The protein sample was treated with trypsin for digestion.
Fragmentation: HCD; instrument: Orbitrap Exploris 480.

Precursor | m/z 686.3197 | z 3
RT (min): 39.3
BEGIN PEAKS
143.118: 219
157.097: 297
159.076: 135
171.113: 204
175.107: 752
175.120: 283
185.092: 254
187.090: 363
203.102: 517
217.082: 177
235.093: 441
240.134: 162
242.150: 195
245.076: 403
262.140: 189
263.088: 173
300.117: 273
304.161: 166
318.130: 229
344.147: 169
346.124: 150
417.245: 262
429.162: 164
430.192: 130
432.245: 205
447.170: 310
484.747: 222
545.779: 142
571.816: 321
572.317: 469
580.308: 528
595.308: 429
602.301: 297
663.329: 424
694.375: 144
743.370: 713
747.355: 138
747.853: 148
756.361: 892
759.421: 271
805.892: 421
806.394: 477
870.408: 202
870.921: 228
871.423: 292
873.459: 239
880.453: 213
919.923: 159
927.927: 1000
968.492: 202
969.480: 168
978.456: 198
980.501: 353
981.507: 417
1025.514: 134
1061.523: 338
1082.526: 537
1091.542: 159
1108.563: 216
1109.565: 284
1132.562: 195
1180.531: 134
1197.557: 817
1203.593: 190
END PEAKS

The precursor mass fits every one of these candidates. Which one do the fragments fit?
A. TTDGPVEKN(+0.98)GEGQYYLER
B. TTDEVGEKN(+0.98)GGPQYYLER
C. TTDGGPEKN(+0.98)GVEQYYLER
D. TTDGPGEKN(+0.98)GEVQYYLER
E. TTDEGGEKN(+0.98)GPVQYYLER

B.

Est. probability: 99%
Matched peaks: 157.097 int VG | 175.107 a2 | 175.120 y1 | 185.092 b2-H2O | 203.102 b2 | 217.082 int TD | 245.076 int DE | 300.117 b3-H2O | 304.161 y2 | 318.130 b3 | 344.147 int DEV | 346.124 int TDE | 417.245 y3 | 429.162 b4-H2O | 430.192 int GEKN(+0.98) | 447.170 b4 | 484.747 y7++ | 580.308 y4 | 663.329 y11++ | 743.370 y5 | 747.355 y13-H2O++ | 747.853 y13-NH3++ | 756.361 y13++ | 805.892 y14++ | 806.394 y14++ M+1 | 870.408 y15++ | 871.423 y6 | 927.927 y16++ | 968.492 y7 | 978.456 y17++ | 1025.514 y8 | 1082.526 y9 | 1180.531 y10-NH3 | 1197.557 y10